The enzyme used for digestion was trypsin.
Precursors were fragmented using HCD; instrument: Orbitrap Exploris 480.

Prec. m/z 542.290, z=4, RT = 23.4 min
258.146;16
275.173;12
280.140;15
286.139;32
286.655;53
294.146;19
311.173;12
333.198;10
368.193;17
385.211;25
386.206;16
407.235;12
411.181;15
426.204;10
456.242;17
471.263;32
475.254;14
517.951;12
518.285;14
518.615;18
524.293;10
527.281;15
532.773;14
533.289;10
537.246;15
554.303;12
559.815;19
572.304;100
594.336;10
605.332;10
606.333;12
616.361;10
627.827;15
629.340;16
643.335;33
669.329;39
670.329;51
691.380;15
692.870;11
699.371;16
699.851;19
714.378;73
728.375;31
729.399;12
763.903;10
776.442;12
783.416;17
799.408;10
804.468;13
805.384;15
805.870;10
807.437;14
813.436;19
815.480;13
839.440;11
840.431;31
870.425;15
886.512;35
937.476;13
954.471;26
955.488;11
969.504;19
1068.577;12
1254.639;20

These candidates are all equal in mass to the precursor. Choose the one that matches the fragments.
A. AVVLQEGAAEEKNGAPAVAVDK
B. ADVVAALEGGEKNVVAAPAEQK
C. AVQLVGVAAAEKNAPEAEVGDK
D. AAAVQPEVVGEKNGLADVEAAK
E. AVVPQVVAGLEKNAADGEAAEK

Option B: ADVVAALEGGEKNVVAAPAEQK. Matched b and y ions stand at 3 for A, 16 for B, 0 for C, 0 for D and 0 for E.

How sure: 0.99
Fragment assignments: 258.146 [a3], 275.173 [y2], 286.139 [b3], 286.655 [y5++], 311.173 [int. AAPA], 385.211 [b4], 386.206 [y3-H2O], 407.235 [y8++], 456.242 [b5], 475.254 [y4], 527.281 [b6], 554.303 [y5-H2O], 572.304 [y5], 627.827 [b13++], 643.335 [y6], 699.371 [y14++], 714.378 [y7], 763.903 [y15++], 813.436 [y8], 937.476 [b20-H2O++], 1254.639 [b13]